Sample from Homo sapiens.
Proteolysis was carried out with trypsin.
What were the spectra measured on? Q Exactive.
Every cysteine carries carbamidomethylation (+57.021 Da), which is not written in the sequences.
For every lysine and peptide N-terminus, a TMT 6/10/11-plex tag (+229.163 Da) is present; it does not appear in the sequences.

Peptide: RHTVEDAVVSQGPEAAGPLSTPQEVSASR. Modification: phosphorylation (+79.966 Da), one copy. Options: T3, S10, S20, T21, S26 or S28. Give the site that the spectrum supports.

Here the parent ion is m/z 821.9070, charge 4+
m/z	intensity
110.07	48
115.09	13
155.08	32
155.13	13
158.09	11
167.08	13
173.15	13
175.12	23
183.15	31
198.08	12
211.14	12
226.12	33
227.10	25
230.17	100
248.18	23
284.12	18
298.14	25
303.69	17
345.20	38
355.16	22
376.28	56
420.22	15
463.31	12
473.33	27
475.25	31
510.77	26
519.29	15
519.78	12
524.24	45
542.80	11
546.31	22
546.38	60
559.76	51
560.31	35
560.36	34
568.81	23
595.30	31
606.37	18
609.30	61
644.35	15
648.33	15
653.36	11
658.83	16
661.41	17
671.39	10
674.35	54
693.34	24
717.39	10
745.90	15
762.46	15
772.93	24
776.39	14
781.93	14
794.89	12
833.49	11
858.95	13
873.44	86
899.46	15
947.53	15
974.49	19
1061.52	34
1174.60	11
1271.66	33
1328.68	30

Judged by b6²⁺ at 524.24, b7²⁺ at 559.76 and b8²⁺ at 609.30, the fit is to T3 and not to S10. T3 accounts for b6²⁺ at 524.24, b7²⁺ at 559.76 and b8²⁺ at 609.30, which S20 cannot do. The ion evidence from b6²⁺ at 524.24, b7²⁺ at 559.76 and b8²⁺ at 609.30 matches a modified T3 and not a modification on T21. Site assignment: T3 (RHT[Phospho]VEDAVVSQGPEAAGPLSTPQEVSASR).

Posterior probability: 0.99
Ion assignments: imm. H at 110.07, internal GP at 155.08, y1-NH3 at 158.09, y1 at 175.12, internal PL-CO at 183.15, internal PL at 211.14, internal PQ at 226.12, internal PE at 227.10, intact tag at 230.17, internal GPE at 284.12, internal PEA at 298.14, b3-H3PO4²⁺ at 303.69, internal PQE at 355.16, y4 at 420.22, b6-H3PO4²⁺ at 475.25, b7-H3PO4²⁺ at 510.77, y5 at 519.29, b6²⁺ at 524.24, b7²⁺ at 559.76, b8-H3PO4²⁺ at 560.31, b3-H3PO4 at 606.37, b8²⁺ at 609.30, y6 at 648.33, b10-H3PO4²⁺ at 653.36, b9²⁺ at 658.83, b10-H2O²⁺ at 693.34, b11-H3PO4²⁺ at 717.39, b12-H3PO4²⁺ at 745.90, y7 at 776.39, b12²⁺ at 794.89, b14-H3PO4²⁺ at 858.95, y8 at 873.44, y9 at 974.49, y10 at 1061.52, y11 at 1174.60, y12 at 1271.66, y13 at 1328.68